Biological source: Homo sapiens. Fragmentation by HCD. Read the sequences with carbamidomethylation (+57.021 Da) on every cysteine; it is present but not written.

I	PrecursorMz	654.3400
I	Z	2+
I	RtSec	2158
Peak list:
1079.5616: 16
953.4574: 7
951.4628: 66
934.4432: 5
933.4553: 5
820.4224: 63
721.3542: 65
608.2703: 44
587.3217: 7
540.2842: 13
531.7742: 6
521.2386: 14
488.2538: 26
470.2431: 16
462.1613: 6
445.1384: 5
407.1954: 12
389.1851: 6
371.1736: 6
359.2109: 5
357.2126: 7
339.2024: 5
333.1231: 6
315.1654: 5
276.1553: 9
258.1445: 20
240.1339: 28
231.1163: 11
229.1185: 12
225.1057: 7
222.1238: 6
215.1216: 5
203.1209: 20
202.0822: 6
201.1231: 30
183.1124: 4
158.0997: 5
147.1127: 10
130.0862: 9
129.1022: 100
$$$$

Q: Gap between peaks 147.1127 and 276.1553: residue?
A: The distance between the peaks is 129.0426, which fits the residue mass of glutamate (E), 129.0426.

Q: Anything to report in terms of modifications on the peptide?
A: Nope.

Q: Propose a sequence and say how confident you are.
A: {"TVRMVLSNMEK": "90%"}

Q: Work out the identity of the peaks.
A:
- 147.1127: y1
- 276.1553: y2
- 407.1954: y3
- 521.2386: y4
- 608.2703: y5
- 721.3542: y6
- 820.4224: y7
- 951.4628: y8
- 201.1231: b2
- 129.1022: y1-H2O
- 130.0862: y1-NH3
- 258.1445: y2-H2O
- 389.1851: y3-H2O
- 933.4553: y8-H2O
- 934.4432: y8-NH3
- 183.1124: b2-H2O
- 202.0822: internal SN
- 203.1209: internal MV-CO
- 231.1163: internal MV
- 315.1654: internal LSN
- 333.1231: internal SNM
- 462.1613: internal SNME

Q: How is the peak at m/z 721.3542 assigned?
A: For m/z 721.3542, the assignment is y6: the last 6 residues (LSNMEK), charge 1+.

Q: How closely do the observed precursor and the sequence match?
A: The calculated m/z equals 654.3441; accordingly, the error equals -6.3 ppm.